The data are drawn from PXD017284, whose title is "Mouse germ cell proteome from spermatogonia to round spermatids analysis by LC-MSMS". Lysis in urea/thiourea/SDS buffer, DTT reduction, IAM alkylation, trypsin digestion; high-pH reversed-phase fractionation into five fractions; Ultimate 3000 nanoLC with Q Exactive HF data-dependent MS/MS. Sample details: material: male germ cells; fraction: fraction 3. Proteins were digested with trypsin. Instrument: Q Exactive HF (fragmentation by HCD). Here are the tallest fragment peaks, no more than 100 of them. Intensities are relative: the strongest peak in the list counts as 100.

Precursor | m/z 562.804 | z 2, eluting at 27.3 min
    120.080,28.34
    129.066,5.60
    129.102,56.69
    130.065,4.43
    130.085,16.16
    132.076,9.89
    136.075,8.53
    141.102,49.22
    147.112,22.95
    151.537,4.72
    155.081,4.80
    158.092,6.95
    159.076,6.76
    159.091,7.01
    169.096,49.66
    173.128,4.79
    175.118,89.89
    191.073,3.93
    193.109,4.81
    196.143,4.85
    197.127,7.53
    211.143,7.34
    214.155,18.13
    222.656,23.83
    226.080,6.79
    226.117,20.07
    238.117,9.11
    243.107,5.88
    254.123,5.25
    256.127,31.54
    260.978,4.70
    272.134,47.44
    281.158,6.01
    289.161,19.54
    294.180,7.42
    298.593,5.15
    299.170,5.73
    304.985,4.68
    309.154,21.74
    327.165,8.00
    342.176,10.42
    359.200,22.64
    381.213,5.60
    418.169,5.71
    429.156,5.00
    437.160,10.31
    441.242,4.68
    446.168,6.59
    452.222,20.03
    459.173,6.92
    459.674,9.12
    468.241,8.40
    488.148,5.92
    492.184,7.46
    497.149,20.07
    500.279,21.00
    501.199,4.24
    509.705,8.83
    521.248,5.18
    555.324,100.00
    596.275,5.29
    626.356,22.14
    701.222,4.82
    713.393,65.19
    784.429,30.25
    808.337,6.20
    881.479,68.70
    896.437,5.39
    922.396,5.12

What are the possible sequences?
1) GSVPASAPVPSR 99%

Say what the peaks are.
{"158.092": "y1-17", "175.118": "y1", "226.117": "b3-18", "238.117": "PAS-18 internal", "256.127": "PAS internal", "294.180": "PVP internal", "327.165": "PASA internal", "342.176": "y3-17", "359.200": "y3", "381.213": "PVPS internal", "441.242": "y9^2+", "555.324": "y5", "626.356": "y6", "713.393": "y7", "784.429": "y8", "881.479": "y9"}

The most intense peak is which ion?
m/z 555.324 is due to y5, that is, the last 5 residues (PVPSR), charge 1+.

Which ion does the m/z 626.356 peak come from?
mz=626.356; ion=y6; description=the last 6 residues (APVPSR), charge 1+

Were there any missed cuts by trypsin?
Missed cleavages: none.